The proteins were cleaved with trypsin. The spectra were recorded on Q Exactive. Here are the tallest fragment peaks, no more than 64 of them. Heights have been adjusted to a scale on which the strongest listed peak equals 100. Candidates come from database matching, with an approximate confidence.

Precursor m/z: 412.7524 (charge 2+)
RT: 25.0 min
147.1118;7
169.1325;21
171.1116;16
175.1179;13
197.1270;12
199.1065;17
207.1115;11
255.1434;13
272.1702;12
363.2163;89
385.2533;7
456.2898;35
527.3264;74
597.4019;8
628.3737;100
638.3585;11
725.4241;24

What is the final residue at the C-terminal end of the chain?
It is arginine (R).

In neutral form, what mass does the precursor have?
823.490 Da, found by subtracting 1.00728 from the m/z and multiplying the difference by 2.

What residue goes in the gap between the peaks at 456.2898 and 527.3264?
The gap amounts to 71.0366; the matching residue is alanine (A) at residue mass 71.0371.

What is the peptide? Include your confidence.
VPTAAIPR 0.99

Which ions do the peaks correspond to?
- y1+, 175.1179
- y2+, 272.1702
- y3+, 385.2533
- y4+, 456.2898
- y5+, 527.3264
- y6+, 628.3737
- y7+, 725.4241
- y7++, 363.2163
- b2+, 197.1270
- y2-NH3+, 255.1434
- a2+, 169.1325
- internal PT-CO, 171.1116
- internal PT, 199.1065

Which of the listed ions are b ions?
b2.

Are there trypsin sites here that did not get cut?
No.

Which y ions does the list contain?
y1, y2, y3, y4, y5, y6 and y7.